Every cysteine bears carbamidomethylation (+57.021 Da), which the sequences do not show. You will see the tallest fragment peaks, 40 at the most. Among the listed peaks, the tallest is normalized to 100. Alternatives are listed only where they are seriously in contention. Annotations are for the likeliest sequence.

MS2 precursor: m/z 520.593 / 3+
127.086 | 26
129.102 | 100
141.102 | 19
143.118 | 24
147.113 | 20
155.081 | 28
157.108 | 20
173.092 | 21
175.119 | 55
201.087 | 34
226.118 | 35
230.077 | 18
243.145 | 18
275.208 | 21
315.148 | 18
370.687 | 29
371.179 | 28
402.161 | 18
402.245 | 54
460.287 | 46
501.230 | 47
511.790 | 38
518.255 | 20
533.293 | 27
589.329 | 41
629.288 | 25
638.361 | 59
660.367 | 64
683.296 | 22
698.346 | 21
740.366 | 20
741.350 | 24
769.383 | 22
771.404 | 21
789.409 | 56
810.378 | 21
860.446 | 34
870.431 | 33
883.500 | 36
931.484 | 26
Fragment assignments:
y1	147.113
y2	275.208
y4	460.287
y5	589.329
y6	660.367
y7	789.409
y8	860.446
y9	931.484
b3	402.161
b4	501.230
b5	629.288
b5++	315.148
y1-H2O	129.102
y7-H2O	771.404
b6-NH3	683.296
Candidate: (+43.01)-KDDVQAAEAEANKK
Estimated confidence: almost certain
Lower-ranked matches: none
Mods: carbamylation on the N-terminus | Chemical formula: C63H106N20O26 | Monoisotopic mass: 1558.7587 Da | Intensity explained: 43% | Protein: Neuromodulin (GAP43, P17677) | Protein positions: 56-69 | Residues whose order the peaks leave open: K1-D3, A11-N12

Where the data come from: Sample organism: Homo sapiens. Sample details: clinical group: histologically normal; time: fetal; material: brain; extract: basic reversed-phase peptide fractionation; method: basic reversed-phase fractionation, LTQ Orbitrap Elite; fraction: 18. Cleaved with trypsin. Fragment ions were generated by HCD.